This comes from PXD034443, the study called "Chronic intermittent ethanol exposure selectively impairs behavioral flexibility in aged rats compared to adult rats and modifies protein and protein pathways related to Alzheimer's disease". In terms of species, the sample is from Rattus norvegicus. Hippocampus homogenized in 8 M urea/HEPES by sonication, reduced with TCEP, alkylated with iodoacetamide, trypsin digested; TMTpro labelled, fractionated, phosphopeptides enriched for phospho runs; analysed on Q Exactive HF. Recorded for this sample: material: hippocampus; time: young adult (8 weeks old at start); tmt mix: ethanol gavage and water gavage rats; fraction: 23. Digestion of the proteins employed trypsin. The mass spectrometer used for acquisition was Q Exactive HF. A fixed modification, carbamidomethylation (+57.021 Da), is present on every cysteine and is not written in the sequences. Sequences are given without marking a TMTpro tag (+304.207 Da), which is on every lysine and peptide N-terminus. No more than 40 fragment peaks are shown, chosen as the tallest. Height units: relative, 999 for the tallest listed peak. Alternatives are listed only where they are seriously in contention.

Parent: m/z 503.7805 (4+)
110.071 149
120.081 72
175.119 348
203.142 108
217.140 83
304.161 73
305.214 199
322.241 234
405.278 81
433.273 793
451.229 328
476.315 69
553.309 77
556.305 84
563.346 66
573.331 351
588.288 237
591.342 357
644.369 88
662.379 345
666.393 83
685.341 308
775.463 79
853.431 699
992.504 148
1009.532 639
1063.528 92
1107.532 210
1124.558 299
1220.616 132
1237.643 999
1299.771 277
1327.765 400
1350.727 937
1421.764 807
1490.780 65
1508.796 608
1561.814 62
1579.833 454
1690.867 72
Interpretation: QASALIDRPAPHFER (firm)
Mods: only the fixed ones
Chemical formula: C83[13C]7H143N25[15N]2O25
Theoretical neutral mass: 2011.0924 Da
Precursor mass error: +0.2 ppm
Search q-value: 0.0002
Precursor neutral mass: 2011.093 Da
Peak assignments:
* 110.071 = imm H
* 120.081 = imm F
* 175.119 = y1
* 304.161 = y2
* 305.214 = cleaved tag
* 405.278 = a1
* 433.273 = b1
* 451.229 = y3
* 476.315 = a2
* 563.346 = a3
* 573.331 = b3-H2O
* 588.288 = y4
* 591.342 = b3
* 644.369 = b4-H2O
* 662.379 = b4
* 685.341 = y5
* 775.463 = b5
* 853.431 = y7
* 992.504 = y8-NH3
* 1009.532 = y8
* 1107.532 = y9-NH3
* 1124.558 = y9
* 1220.616 = y10-NH3
* 1237.643 = y10
* 1299.771 = a10
* 1327.765 = b10
* 1350.727 = y11
* 1421.764 = y12
* 1490.780 = y13-H2O
* 1508.796 = y13
* 1561.814 = y14-H2O
* 1579.833 = y14